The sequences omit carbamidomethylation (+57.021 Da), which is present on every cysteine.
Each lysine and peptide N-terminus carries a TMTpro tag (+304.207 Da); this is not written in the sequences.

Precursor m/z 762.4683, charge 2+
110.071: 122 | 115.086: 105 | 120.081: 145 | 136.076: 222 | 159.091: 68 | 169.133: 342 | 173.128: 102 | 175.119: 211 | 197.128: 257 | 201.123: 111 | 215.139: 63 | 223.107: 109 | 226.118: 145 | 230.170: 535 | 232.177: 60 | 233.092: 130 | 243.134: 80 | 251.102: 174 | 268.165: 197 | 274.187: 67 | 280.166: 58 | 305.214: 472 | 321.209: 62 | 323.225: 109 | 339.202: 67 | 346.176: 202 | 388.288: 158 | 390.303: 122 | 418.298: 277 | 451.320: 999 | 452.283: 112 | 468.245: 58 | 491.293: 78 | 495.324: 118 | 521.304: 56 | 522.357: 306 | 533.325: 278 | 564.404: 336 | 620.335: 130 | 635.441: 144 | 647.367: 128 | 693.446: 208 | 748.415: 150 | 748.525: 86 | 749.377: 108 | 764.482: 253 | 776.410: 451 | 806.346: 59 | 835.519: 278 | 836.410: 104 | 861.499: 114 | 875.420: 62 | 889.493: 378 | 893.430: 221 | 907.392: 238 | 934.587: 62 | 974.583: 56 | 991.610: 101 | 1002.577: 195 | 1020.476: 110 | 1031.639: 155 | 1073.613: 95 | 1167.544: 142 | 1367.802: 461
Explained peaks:
ion	m/z
intact tag	305.21
a(1)	390.30
b(1)	418.30
y(1)	451.32
y(2)	522.36
b(2)	533.33
y(3)	635.44
b(3)	647.37
a(4)	748.42
y(4)	748.53
b(4)	776.41
a(5)	861.50
b(5)	889.49
y(6)-17	974.58
y(6)	991.61
b(6)	1002.58
b(7)	1073.61
Match: LN[Deamidated]NELLAK
Posterior probability: 99%
Mods: deamidation on N2
Formula: C56[13C]14H120N12[15N]4O20
Theoretical neutral mass: 1522.9216 Da
Intensity explained: 38%
Backbone bonds with an ion: 7 of 7
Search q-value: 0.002
Precursor neutral mass: 1522.922 Da

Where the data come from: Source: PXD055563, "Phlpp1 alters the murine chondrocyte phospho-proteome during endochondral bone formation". Biological source: Mus musculus. Sample conditions: material: chondrocytes; extract: total protein (unenriched); fraction: 06. The peptides result from digestion with trypsin. The experiment used Orbitrap Fusion Lumos as its mass spectrometer.